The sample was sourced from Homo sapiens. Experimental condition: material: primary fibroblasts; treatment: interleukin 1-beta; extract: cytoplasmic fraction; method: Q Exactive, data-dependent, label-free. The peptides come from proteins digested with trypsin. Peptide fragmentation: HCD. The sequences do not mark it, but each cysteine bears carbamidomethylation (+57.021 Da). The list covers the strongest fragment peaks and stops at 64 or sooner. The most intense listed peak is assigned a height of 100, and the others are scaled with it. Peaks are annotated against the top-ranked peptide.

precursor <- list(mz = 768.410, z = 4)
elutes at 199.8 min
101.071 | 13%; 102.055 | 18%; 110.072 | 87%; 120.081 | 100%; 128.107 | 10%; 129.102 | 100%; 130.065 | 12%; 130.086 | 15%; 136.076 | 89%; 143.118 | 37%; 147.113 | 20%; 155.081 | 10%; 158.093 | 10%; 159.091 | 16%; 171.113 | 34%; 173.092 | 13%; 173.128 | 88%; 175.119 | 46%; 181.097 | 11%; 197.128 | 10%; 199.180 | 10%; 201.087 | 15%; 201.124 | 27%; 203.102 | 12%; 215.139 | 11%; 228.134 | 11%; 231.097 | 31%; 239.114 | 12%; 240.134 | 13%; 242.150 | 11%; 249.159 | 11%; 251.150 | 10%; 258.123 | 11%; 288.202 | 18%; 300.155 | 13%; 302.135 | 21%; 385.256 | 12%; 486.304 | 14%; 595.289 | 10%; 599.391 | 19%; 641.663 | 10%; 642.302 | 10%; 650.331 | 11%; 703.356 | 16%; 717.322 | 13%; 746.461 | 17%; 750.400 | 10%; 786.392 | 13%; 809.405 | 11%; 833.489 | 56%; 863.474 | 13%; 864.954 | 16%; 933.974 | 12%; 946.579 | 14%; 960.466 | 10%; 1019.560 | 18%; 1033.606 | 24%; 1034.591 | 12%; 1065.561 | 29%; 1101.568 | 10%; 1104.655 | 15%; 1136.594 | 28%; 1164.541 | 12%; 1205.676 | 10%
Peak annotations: 101.071 -> imm(Q); 102.055 -> imm(E); 110.072 -> imm(H); 120.081 -> imm(F); 143.118 -> a2; 158.093 -> y1-NH3; 171.113 -> b2; 175.119 -> y1; 242.150 -> LGA internal; 288.202 -> y2; 300.155 -> b3; 385.256 -> y3; 486.304 -> y4; 599.391 -> y5; 746.461 -> y6; 833.489 -> y7; 864.954 -> b16²⁺; 946.579 -> y8; 1033.606 -> y9; 1101.568 -> y20²⁺; 1104.655 -> y10; 1205.676 -> y11
Potential peptides:
- VAEAEKQLGAAERDFIHTASISFLTPLR, very likely
Modifications: none; Molecular formula: C137H220N38O42; Calculated mass: 3069.6247 Da; Intensity explained: 42%; Cleavages seen: 15 of 27; Neutral mass: 3069.611 Da; Order taken from the database: V1-A2, A4-L8, G9-I16